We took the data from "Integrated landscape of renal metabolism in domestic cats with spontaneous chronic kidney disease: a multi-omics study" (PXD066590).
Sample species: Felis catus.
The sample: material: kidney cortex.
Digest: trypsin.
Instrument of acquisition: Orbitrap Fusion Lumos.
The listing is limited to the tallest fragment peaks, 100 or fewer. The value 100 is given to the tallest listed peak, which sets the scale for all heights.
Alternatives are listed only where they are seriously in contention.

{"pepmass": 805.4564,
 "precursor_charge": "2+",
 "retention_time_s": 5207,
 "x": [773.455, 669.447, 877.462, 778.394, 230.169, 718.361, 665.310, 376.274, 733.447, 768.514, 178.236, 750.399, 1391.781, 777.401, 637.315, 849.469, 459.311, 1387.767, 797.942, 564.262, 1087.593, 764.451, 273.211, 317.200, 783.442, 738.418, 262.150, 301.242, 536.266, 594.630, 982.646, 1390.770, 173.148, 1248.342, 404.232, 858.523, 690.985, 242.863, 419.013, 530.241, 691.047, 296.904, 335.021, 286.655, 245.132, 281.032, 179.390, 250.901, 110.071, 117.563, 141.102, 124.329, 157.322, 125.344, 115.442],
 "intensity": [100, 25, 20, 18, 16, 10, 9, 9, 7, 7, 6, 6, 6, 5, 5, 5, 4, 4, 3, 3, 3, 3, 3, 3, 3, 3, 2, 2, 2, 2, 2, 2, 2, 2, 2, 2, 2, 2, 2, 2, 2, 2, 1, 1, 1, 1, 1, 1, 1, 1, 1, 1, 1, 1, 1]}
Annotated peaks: 376.27 y1 +K(+229.16) | 733.45 y4 +PLM(+15.99) | 317.20 b1 +(+229.16)-S | 404.23 b2 +S | 564.26 b3 +C(+57.02) | 665.31 b4 +T | 778.39 b5 +I | 877.46 b6 +V | 1087.59 b8 +PL | 459.31 y2-CH4SO | 669.45 y4-CH4SO | 768.51 y5-CH4SO | 982.65 y7-CH4SO | 536.27 a3 | 637.32 a4 | 750.40 a5 | 849.47 a6 | 773.46 precursor-CH4SO(2+) | 230.17 cleaved tag
Proposed peptide: (+229.16)-SSC(+57.02)TIVPLM(+15.99)K(+229.16)
Match probability: 0.99
Close rivals: none
Calculated mass: 1608.8985 Da; Mass error: -0.1 ppm; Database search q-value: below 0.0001; From protein: Fatty acid synthase (FASN, A0ABI7YDG3); Protein's organism: Felis catus; Observed mass: 1608.898 Da; Order not shown by the fragments: P7-L8